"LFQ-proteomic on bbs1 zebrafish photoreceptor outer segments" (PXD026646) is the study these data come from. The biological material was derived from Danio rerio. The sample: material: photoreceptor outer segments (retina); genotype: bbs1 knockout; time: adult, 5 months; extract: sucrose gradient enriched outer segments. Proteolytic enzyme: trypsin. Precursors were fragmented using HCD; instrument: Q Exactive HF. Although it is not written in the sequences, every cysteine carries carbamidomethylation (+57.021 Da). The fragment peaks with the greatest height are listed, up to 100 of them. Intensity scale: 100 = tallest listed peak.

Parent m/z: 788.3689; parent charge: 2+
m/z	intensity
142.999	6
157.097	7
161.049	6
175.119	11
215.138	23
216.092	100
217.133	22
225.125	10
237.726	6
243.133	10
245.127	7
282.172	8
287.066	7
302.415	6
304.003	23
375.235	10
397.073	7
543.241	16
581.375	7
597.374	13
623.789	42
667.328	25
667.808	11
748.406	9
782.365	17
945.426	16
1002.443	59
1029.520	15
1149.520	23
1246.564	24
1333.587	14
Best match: ELSPFGYDYESLR
How sure: near certain
Other candidates: none in contention
Calculated mass: 1574.7253 Da
Precursor mass error: -1.3 ppm
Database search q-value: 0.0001
Protein: FXYD domain-containing ion transport regulator (fxyd6, Q7SZ52)
Location: 30-42
Explained peaks:
175.119	y(1)
215.138	a(2)
217.133	int(PF-CO)
225.125	b(2)-H2O
243.133	b(2)
245.127	int(PF)
375.235	y(3)
623.789	y(10)++
667.328	y(5)
782.365	y(6)
945.426	y(7)
1002.443	y(8)
1149.520	y(9)
1246.564	y(10)
1333.587	y(11)